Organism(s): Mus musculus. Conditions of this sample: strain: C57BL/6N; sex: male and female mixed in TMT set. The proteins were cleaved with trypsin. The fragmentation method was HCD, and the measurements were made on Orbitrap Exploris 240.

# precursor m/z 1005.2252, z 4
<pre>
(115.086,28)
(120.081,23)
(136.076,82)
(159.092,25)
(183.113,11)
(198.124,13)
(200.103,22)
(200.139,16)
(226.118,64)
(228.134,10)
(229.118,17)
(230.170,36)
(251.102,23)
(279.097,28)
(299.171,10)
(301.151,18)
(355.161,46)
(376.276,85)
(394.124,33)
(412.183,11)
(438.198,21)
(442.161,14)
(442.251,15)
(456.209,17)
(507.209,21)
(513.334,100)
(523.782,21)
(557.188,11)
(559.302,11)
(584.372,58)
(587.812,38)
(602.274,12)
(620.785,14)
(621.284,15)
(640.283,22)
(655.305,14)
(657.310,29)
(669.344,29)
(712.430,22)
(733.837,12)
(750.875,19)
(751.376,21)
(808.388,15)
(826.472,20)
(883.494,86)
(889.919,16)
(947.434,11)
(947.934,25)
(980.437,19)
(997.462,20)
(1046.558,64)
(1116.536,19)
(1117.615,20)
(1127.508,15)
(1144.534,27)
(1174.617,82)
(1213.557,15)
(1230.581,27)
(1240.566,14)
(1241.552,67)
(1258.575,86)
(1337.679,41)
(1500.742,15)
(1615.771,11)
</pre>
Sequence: QGWERPGWFNPQETAQVLDYDYYGAYGNQAHK(tmt) [confident, 99%]
Modified residues: a TMT 6/10/11-plex tag on K32; Chemical formula: C181[13C]4H254N47[15N]O54; Error: +0.2 ppm; Share of listed intensity explained: 94%; Bonds covered: 18 of 31; Observed mass: 4016.872 Da; Order not fixed by the main ion series: Q1-R5, P6-W8, P11-L18
Marked peaks:
m/z 120.08: Imm-F
m/z 136.08: Imm-Y
m/z 159.09: Imm-W
m/z 198.12: internal-PQ-CO
m/z 200.10: internal-AQ
m/z 200.14: internal-QV-CO
m/z 226.12: internal-PQ
m/z 228.13: internal-QV
m/z 229.12: internal-LD
m/z 230.17: tag ion
m/z 251.10: internal-DY-CO
m/z 279.10: internal-DY
m/z 299.17: internal-AQV
m/z 301.15: internal-TAQ
m/z 355.16: internal-PQE
m/z 376.28: y_1
m/z 394.12: internal-DYD
m/z 442.16: internal-YDY
m/z 442.25: y_6^2+
m/z 456.21: internal-PQET
m/z 507.21: internal-LDYD
m/z 513.33: y_2
m/z 523.78: y_7^2+
m/z 557.19: internal-DYDY
m/z 559.30: y_8^2+
m/z 584.37: y_3
m/z 587.81: y_9^2+
m/z 602.27: internal-PGWFN
m/z 620.79: b_10-H2O^2+
m/z 621.28: b_10-H2O^2+ M+1
m/z 640.28: b_5-NH3
m/z 655.31: internal-PQETAQ
m/z 657.31: b_5
m/z 669.34: y_10^2+
m/z 712.43: y_4
m/z 733.84: b_12-NH3^2+
m/z 750.88: y_11^2+
m/z 751.38: y_11^2+ M+1
m/z 808.39: y_12^2+
m/z 826.47: y_5
m/z 883.49: y_6
m/z 889.92: y_13^2+
m/z 947.43: y_14^2+
m/z 947.93: b_16-H2O^2+
m/z 980.44: b_8-NH3
m/z 997.46: b_8
m/z 1046.56: y_7
m/z 1116.54: a_9
m/z 1127.51: b_9-NH3
m/z 1144.53: b_9
m/z 1174.62: y_9
m/z 1230.58: a_10
m/z 1240.57: b_10-H2O
m/z 1241.55: b_10-NH3
m/z 1258.58: b_10
m/z 1337.68: y_10
m/z 1500.74: y_11
m/z 1615.77: y_12